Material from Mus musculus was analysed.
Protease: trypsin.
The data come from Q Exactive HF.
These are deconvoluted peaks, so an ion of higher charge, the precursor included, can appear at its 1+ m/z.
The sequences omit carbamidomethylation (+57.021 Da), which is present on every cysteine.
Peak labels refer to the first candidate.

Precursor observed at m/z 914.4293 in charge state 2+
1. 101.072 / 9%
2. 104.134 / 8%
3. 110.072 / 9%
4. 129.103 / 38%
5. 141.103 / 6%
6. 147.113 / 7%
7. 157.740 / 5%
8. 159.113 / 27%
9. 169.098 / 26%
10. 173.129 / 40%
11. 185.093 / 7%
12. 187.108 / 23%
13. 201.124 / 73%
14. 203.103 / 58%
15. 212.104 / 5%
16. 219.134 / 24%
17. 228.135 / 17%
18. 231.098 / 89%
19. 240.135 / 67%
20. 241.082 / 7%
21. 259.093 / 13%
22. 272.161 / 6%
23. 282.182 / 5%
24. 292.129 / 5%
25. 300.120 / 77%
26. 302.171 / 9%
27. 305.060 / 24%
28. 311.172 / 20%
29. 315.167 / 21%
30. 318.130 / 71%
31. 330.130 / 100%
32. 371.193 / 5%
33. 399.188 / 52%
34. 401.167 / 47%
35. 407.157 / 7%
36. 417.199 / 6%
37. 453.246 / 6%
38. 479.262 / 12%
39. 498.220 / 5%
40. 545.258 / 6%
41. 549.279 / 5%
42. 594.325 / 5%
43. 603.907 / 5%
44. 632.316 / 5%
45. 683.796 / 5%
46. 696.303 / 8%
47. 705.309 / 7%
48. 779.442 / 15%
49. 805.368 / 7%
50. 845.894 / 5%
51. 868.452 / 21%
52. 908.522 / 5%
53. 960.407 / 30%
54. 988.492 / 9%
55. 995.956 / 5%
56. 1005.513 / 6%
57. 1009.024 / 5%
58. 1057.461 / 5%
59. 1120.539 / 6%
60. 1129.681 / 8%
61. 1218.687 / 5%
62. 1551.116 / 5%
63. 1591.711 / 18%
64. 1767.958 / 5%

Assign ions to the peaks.
101.072 imm(Q) | 110.072 imm(H) | 159.113 internal SV-CO | 169.098 internal SV-H2O | 187.108 internal SV | 201.124 y(2)-H2O | 203.103 a(2) | 212.104 internal PN | 219.134 y(2) | 228.135 internal VQ | 231.098 b(2) | 292.129 internal QY | 300.120 b(3)-H2O | 302.171 y(3)-H2O | 315.167 internal SVQ | 318.130 b(3) | 399.188 b(4)-H2O | 407.157 internal QYD | 417.199 b(4) | 545.258 b(5) | 549.279 internal PNHTV | 696.303 b(12)-H2O++ | 705.309 b(12)++ | 805.368 b(14)++ | 845.894 b(15)-H2O++ | 868.452 y(8) | 960.407 b(8) | 988.492 y(9)-NH3 | 1005.513 y(9) | 1057.461 b(9) | 1120.539 y(10) | 1591.711 b(14)-H2O

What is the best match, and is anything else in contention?
* TESVQYDHPNHTVTVT (99%)

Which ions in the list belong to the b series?
b2, b3, b4, b5, b8, b9, b12 and b14.

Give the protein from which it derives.
Nucleolar protein 12 (Nol12, Q8BG17), residues 94 to 109.

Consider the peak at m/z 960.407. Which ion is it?
m/z: 960.407 | Ion: b(8) | Description: the first 8 residues (TESVQYDH), charge 1+